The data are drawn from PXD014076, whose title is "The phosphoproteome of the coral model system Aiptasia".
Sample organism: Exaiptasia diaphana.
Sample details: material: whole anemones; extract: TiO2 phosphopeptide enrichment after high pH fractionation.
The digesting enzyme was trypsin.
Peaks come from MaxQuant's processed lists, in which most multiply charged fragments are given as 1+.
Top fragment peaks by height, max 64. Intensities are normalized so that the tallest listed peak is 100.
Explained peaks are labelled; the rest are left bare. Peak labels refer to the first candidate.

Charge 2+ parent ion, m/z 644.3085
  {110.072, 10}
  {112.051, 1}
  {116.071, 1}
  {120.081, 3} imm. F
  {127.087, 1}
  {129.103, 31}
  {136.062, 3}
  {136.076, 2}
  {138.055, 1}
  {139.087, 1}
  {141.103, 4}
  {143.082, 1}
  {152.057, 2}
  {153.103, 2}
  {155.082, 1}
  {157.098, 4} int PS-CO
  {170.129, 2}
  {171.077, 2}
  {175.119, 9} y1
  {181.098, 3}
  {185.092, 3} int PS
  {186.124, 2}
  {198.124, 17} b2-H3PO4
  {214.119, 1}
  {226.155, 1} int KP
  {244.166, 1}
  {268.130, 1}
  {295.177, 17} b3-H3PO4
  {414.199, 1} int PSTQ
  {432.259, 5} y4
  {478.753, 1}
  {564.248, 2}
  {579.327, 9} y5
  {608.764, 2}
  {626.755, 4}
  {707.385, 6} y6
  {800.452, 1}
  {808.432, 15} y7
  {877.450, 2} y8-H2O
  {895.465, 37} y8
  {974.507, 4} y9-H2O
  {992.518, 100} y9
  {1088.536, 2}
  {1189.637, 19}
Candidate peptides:
1) S[Phospho]KPSTQFGSLR, 99%
Mods: phosphorylation on S1; Matched intensity: 69%; Bond coverage: 7 of 10; Order not shown by the fragments: S1-K2, G8-L10